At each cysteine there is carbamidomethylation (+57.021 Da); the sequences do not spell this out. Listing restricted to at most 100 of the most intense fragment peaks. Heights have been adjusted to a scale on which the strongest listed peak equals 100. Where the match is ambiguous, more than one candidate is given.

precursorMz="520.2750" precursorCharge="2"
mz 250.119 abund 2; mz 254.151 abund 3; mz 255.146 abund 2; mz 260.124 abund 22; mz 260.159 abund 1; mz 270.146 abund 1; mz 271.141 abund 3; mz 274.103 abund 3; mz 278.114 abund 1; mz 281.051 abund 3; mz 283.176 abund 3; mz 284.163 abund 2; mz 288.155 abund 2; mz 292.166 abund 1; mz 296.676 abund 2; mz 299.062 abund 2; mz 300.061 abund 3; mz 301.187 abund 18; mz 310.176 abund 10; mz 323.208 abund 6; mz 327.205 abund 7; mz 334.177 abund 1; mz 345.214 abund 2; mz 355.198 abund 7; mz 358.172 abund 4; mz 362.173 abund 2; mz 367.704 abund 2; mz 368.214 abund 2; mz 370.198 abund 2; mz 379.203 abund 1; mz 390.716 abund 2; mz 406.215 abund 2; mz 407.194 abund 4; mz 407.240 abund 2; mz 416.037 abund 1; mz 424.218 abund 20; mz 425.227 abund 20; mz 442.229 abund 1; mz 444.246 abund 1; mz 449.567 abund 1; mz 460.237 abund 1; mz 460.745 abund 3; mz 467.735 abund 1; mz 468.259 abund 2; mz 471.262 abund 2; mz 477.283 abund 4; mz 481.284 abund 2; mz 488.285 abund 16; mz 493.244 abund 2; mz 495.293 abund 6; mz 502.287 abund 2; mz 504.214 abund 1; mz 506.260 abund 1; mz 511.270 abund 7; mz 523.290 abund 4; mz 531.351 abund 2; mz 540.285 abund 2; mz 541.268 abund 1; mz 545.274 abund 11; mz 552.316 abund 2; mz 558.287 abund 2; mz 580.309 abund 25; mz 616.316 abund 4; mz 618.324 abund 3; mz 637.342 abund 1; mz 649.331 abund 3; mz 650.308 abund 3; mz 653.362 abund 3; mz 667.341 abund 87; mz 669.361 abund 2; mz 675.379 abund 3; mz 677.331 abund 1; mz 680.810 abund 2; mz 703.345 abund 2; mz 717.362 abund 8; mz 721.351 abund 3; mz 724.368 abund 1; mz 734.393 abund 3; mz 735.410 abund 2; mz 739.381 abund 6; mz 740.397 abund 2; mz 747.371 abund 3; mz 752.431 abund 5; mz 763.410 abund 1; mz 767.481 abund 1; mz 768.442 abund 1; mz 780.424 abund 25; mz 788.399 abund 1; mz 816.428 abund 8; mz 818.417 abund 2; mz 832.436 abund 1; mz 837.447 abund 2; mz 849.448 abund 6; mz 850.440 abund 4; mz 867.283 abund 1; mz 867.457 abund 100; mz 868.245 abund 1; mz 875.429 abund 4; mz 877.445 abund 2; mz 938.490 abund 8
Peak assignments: 310.176 y2 +YK, 424.218 y3 +N, 523.290 y4 +V, 580.309 y5 +G, 667.341 y6 +S, 334.177 y6^2, 780.424 y7 +L, 390.716 y7^2, 867.457 y8 +S, 938.490 y9 +A, 260.124 b3 +TAS, 460.237 b5 +LS, 292.166 y2-18, 407.194 y3-17, 506.260 y4-17, 649.331 y6-18, 650.308 y6-17, 849.448 y8-18, 425.227 y8-18^2, 460.745 y9-18^2, 355.198 b4-18, 442.229 b5-18, 875.429 b9-18, 511.270 precursor-18^2, 250.119 int NY-28, 270.146 int SLS-18, 271.141 int GVN, 278.114 int NY, 288.155 int SLS, 358.172 int SGVN
Top candidate: TASLSGVNYK
Chance of being right: 99%
Modifications: none
Molecular formula: C45H74N12O16
Monoisotopic mass: 1038.5346 Da
Mass error: +0.8 ppm
Explained intensity: 64%
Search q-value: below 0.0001
Source protein: DUF2378 family protein (MXAN_0658, Q1DEJ7)
Residues: 2-11
Organism: Myxococcus xanthus
Observed mass: 1038.535 Da
Residues whose order the peaks leave open: Y9-K10
Likely also present: SGEVHTLLGK, charge 2, m/z 520.79; its peaks: 274.103 b3, 531.351 y5, 767.481 y7, 837.447 b8

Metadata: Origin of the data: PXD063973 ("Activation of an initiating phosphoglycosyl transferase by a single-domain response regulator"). Source species: Myxococcus xanthus DK 1622. The study asks how the phosphorylated single-domain response regulator EpsW activates exopolysaccharide biosynthesis in Myxococcus xanthus. It compares whole-cell proteomes of an epsW deletion mutant and wild type, and uses MiniTurbo proximity labelling (mTurbo-EpsW versus an sfGFP-mTurbo control) in wild type, difE and difD difG mutant backgrounds to find EpsW interaction partners. Sample details: strain: DK1622 background; material: cells. Proteins were subjected to digestion with trypsin. Fragmentation was carried out by HCD, with Orbitrap Exploris 480 as the instrument.